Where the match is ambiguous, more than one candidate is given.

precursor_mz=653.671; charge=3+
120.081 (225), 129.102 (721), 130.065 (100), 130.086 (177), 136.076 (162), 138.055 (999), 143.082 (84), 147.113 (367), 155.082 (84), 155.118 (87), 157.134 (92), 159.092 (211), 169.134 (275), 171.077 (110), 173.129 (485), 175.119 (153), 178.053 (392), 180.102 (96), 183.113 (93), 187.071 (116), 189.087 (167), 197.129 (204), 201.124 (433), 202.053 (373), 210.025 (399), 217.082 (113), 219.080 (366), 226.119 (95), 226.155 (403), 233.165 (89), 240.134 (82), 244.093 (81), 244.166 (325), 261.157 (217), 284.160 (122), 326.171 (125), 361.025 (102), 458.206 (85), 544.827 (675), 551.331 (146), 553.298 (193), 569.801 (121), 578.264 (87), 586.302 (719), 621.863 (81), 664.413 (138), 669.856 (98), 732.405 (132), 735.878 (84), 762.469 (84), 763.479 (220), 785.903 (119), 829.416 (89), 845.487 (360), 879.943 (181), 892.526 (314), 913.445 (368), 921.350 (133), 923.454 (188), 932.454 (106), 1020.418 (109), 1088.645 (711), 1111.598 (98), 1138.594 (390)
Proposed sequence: LSTSTMSLPKPTEPPMNK (99%)
Mods: none; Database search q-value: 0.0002; Protein match: MAP7 domain-containing protein 2 (MAP7D2, Q96T17); Position in protein: 166-183; Taxon: Homo sapiens; Neutral mass: 1957.991 Da
Peak assignments: 129.102: y1-H2O, 130.086: y1-NH3, 147.113: y1, 173.129: a2, 183.113: b2-H2O, 201.124: b2, 261.157: y2, 284.160: b3-H2O, 553.298: internal PKPTE, 569.801: y10++, 586.302: y5, 669.856: y12++, 735.878: b14++, 785.903: y14++, 829.416: y15++, 879.943: y16++, 913.445: y8, 923.454: y17++, 1138.594: y10
Probable second peptide in the scan: AM(+15.99)PVEVLGHLPK (2+, m/z 653.87): 219.080: b2, 244.166: y2, 551.331: y5, 664.413: y6, 763.479: y7, 892.526: y8, 1088.645: y10

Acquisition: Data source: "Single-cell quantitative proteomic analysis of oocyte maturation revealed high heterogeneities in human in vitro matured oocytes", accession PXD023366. Sampled organism(s): Homo sapiens. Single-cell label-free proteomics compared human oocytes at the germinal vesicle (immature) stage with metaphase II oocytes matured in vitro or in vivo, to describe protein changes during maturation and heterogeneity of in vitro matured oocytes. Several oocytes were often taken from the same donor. Sample conditions: material: oocyte (single cell); time: metaphase II; treatment: in vitro maturation. Cleavage enzyme: trypsin. Spectra were acquired by HCD fragmentation; the instrument was Q Exactive HF.